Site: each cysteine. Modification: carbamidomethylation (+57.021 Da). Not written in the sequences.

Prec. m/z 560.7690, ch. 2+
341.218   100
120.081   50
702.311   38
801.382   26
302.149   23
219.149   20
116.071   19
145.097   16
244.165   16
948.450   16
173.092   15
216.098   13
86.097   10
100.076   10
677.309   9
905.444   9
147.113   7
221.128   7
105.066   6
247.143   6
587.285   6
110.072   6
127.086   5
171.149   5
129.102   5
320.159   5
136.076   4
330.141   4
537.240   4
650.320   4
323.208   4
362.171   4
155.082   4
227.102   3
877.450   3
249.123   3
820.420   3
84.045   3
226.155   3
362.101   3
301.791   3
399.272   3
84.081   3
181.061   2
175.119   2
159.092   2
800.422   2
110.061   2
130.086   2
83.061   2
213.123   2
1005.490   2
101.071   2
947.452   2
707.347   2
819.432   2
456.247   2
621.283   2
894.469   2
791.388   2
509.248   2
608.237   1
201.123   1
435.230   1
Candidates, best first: {"ATFVDMDPPK": "very strong"}
Molecular formula: C50H77N11O16S
Monoisotopic mass: 1119.5270 Da
Error: -3.2 ppm
Residues the ladder does not order: A1-T2
Fragment ions: imm K-NH3 = 84.081 | imm F = 120.081 | y1-H2O = 129.102 | y1-NH3 = 130.086 | a2 = 145.097 | y1 = 147.113 | b2-H2O = 155.082 | b2 = 173.092 | int FV-CO = 219.149 | int TF-CO = 221.128 | y2-H2O = 226.155 | y2 = 244.165 | int FV = 247.143 | int TF = 249.123 | b3-H2O = 302.149 | b3 = 320.159 | y3-H2O = 323.208 | y3 = 341.218 | int DMD = 362.101 | int FVD = 362.171 | y4 = 456.247 | y5 = 587.285 | y6 = 702.311 | y7 = 801.382 | y8 = 948.450

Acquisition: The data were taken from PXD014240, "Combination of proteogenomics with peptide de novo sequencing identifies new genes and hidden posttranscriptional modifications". The sample under study is from Sordaria macrospora. Sample conditions: strain: R19027 (wild type); genotype: wild type; genome: PRJNA391581; material: mycelium; time: 7 days; medium: BMM liquid medium; method: trypsin digestion, pH 8. For digestion, trypsin was used.